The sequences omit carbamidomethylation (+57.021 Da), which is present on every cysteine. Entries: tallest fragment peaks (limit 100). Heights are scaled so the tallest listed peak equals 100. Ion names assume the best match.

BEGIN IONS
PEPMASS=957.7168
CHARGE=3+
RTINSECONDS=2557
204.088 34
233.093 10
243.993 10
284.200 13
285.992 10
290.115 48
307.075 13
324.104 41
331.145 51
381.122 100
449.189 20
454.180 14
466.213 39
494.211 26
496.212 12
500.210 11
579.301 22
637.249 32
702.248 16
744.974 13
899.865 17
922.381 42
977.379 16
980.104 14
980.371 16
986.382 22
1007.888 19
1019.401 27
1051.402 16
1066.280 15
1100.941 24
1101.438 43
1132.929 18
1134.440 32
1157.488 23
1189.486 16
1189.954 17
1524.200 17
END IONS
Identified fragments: {"284.20": "int. GLL", "324.10": "b2", "331.15": "int. CGL", "381.12": "b3", "454.18": "y3", "466.21": "a4", "494.21": "b4", "637.25": "y5-CH4SO", "922.38": "y8-CH4SO", "986.38": "y8", "1007.89": "y17^2", "1019.40": "y18-CH4SO^2", "1051.40": "y18^2", "1100.94": "y19-CH4SO^2", "1101.44": "y19-CH4SO^2+i", "1132.93": "y19^2", "1189.49": "y20^2"}
Proposed peptides:
1. YCGLLYSGCPGERPCDGLDSCCM(ox)K (90%)
Theoretical neutral mass: 2870.1261 Da
Intensity explained: 59%
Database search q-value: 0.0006
Residues whose order the peaks leave open: Y1-C2, G8-D16, G17-C21, C22-K24

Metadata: The sample: organism: Arabidopsis thaliana; strain: Columbia; material: submerged culture medium; genotype: wild type; medium: B5 liquid medium with 1% sucrose; extract: Lys-C/trypsin digest. Proteolysis: trypsin. MS/MS on Q Exactive, fragmentation by HCD.